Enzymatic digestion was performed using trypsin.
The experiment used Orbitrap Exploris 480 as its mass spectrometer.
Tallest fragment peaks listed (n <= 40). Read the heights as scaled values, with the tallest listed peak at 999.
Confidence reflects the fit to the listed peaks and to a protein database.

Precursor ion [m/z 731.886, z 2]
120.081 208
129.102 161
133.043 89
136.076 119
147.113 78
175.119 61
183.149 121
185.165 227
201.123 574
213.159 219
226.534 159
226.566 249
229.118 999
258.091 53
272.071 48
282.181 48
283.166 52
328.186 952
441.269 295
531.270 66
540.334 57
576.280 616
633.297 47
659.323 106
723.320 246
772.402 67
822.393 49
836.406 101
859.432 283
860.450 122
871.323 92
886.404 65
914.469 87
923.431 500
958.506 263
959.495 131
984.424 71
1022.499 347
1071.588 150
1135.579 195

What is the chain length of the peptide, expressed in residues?
13 residues.

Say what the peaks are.
147.113 y1 +K, 576.280 y5, 723.320 y6 +M(ox), 836.406 y7 +I, 923.431 y8 +S, 1022.499 y9 +V, 1135.579 y10 +L, 229.118 b2 +DI, 328.186 b3 +V, 441.269 b4 +L, 540.334 b5 +V, 129.102 y1-H2O, 772.402 y7-CH4SO, 859.432 y8-CH4SO, 958.506 y9-CH4SO, 1071.588 y10-CH4SO, 201.123 a2, 185.165 internal IV-CO, 213.159 internal IV, 258.091 internal PC(cam), 133.043 imm C(cam)

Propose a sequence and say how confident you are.
DIVLVSIM(ox)PC(cam)TAK (prob. 99%)

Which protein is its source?
Hydrogenase, Fe-only (Ferpe_0862, H9UBT3), residues 342 to 354.

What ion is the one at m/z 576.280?
The peak at m/z 576.280 is assigned to y5, which represents the last 5 residues (PCTAK), charge 1+.